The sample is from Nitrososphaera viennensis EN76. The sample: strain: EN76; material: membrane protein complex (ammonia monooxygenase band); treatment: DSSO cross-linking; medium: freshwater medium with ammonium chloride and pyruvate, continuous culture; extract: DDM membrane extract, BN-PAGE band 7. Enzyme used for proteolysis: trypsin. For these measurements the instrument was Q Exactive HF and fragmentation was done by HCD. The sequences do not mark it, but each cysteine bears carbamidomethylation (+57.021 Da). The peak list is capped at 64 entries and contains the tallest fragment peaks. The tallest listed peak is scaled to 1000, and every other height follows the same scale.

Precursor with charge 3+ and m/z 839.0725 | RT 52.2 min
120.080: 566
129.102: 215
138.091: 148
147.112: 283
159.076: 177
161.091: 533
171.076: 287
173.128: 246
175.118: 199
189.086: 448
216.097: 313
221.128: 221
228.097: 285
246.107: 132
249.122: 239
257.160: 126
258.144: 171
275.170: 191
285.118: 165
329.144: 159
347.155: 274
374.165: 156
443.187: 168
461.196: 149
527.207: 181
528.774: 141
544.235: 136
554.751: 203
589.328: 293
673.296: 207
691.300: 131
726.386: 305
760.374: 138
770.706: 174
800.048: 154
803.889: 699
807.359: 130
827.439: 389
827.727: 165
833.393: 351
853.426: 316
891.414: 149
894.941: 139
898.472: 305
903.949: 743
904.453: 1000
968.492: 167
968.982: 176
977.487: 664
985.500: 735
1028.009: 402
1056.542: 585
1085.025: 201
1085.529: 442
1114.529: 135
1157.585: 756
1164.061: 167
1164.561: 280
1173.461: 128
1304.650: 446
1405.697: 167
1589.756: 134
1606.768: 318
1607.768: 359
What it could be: {"TSGTNTFTVSNTFTASATHTNVQK": "secure, 99%"}
Mods: none
Elemental formula: C106H167N31O40
Explained intensity: 87%
Source protein: Uncharacterized protein (NVIE_000970, A0A060HF89)
Position in protein: 129-152
Protein's organism: Nitrososphaera viennensis
Measured neutral mass: 2514.196 Da
Order not fixed by the main ion series: T1-S2, T20-V22
Annotation:
| m/z | ion |
|---|---|
| 120.080 | immonium F |
| 129.102 | y1-H2O |
| 138.091 | y2++ |
| 147.112 | y1 |
| 159.076 | internal GT |
| 161.091 | a2 |
| 171.076 | b2-H2O |
| 189.086 | b2 |
| 216.097 | internal TN |
| 221.128 | internal TF-CO |
| 228.097 | b3-H2O |
| 246.107 | b3 |
| 249.122 | internal TF |
| 257.160 | y2-H2O |
| 258.144 | y2-NH3 |
| 275.170 | y2 |
| 329.144 | b4-H2O |
| 347.155 | b4 |
| 374.165 | internal GTNT |
| 443.187 | b5-H2O |
| 461.196 | b5 |
| 528.774 | y10++ |
| 544.235 | b6-H2O |
| 589.328 | y5 |
| 691.300 | b7-H2O |
| 726.386 | y6 |
| 760.374 | y14++ |
| 803.889 | y15++ |
| 827.439 | y7 |
| 833.393 | p-NH3+++ |
| 853.426 | y16++ |
| 891.414 | b9-H2O |
| 894.941 | y17-H2O++ |
| 898.472 | y8 |
| 903.949 | y17++ |
| 904.453 | y17++ isotope |
| 977.487 | y18++ |
| 985.500 | y9 |
| 1028.009 | y19++ |
| 1056.542 | y10 |
| 1085.025 | y20++ |
| 1085.529 | y20++ isotope |
| 1157.585 | y11 |
| 1164.061 | y22++ |
| 1164.561 | y22++ isotope |
| 1304.650 | y12 |
| 1405.697 | y13 |
| 1589.756 | y15-NH3 |
| 1606.768 | y15 |
| 1607.768 | y15 isotope |